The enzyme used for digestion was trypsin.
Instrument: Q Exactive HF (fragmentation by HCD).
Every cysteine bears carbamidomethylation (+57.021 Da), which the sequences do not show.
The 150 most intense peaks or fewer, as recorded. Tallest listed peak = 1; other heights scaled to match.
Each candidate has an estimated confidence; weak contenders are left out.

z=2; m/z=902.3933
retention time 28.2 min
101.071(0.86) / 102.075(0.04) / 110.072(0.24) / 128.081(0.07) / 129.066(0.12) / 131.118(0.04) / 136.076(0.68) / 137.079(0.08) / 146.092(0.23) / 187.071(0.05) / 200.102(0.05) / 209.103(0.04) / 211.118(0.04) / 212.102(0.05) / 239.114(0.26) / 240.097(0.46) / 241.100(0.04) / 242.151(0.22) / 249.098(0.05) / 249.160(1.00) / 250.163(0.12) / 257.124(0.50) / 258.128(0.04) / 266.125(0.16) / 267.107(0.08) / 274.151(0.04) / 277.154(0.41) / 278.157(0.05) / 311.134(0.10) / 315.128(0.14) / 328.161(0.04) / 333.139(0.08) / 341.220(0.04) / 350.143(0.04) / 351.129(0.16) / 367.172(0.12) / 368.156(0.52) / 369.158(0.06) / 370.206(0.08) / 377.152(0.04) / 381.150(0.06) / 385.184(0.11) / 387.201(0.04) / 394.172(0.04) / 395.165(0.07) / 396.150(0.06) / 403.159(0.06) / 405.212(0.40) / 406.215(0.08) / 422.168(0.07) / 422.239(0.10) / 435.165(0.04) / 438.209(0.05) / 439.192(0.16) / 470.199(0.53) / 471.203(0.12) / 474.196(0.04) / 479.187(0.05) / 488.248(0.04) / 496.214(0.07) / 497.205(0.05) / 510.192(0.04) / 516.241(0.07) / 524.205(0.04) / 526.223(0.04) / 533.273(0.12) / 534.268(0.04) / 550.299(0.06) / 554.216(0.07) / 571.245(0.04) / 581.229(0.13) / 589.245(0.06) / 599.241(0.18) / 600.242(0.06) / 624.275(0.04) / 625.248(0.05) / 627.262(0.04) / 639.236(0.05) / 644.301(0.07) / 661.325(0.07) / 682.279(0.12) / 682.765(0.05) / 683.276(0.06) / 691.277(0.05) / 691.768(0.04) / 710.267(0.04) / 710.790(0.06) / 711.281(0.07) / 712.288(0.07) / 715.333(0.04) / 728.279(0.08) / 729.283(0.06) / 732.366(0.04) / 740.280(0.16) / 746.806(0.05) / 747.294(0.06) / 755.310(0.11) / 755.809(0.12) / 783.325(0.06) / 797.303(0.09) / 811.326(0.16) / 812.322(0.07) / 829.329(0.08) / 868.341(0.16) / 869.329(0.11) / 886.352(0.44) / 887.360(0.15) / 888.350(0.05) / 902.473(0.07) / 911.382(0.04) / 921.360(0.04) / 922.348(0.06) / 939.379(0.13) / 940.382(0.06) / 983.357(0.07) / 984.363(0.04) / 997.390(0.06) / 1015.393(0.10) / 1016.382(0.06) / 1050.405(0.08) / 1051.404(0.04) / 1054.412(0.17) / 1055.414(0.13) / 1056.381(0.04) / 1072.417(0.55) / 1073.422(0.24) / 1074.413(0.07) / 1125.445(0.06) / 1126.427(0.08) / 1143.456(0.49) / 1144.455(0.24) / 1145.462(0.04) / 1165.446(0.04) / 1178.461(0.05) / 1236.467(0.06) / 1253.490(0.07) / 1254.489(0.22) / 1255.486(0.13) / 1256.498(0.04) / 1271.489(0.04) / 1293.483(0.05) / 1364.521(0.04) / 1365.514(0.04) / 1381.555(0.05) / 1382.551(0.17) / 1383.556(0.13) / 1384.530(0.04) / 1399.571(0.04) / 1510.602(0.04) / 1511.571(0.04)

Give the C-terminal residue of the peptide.
Alanine, i.e. A.

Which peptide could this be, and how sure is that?
YLQQQAGEGTEEHQDA, secure

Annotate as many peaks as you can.
249.160,a2
101.071,imm(Q)
136.076,imm(Y)
1072.417,y10
470.199,y4
257.124,internal QQ
1143.456,y11
886.352,y8
277.154,b2
405.212,b3
239.114,internal EH-CO
1073.422,y10 M+1
1144.455,y11 M+1
110.072,imm(H)
1254.489,y12-NH3
242.151,internal LQ
599.241,y5
1054.412,y10-H2O
1382.551,y13-NH3
868.341,y8-H2O
266.125,internal HQ
811.326,y7-H2O
887.360,y8 M+1
315.128,y3-H2O
581.229,y5-H2O
1255.486,y12-NH3 M+1
1383.556,y13-NH3 M+1
1055.414,y10-H2O M+1
755.809,y14-NH3^2
533.273,b4
471.203,y4 M+1
250.163,a2 M+1
129.066,internal AG
385.184,internal QQQ
755.310,y14-H2O^2
869.329,y8-NH3
1015.393,y9
728.279,y6
267.107,internal EH
370.206,internal LQQ
1126.427,y11-NH3
137.079,imm(Y) M+1
333.139,y3
406.215,b3 M+1
829.329,y7
644.301,b5-NH3
516.241,b4-NH3
395.165,internal EHQ
1253.490,y12-H2O
661.325,b5
381.150,internal HQD
396.150,internal EEH
600.242,y5 M+1
1125.445,y11-H2O
997.390,y9-H2O
729.283,y6 M+1
249.098,internal EH-H2O
187.071,y2-H2O
1381.555,y13-H2O
200.102,internal QA
278.157,b2 M+1
691.277,y13-H2O^2
258.128,internal QQ M+1
1145.462,y11 M+2
691.768,y13-NH3^2
1256.498,y12-NH3 M+2
102.075,imm(Q) M+1
1399.571,y13
510.192,internal EHQD
710.267,y6-H2O
1510.602,y14-NH3
435.165,y8-NH3^2
732.366,b6
328.161,internal QQA
715.333,b6-NH3
387.201,b3-H2O
524.205,internal EEHQ

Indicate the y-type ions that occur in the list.
y3, y4, y5, y6, y7, y8, y9, y10, y11 and y13.

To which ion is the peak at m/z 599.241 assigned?
The signal at m/z 599.241 corresponds to y5, namely the last 5 residues (EHQDA), charge 1+.

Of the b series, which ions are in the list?
b2, b3, b4, b5 and b6.

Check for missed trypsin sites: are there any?
None were missed.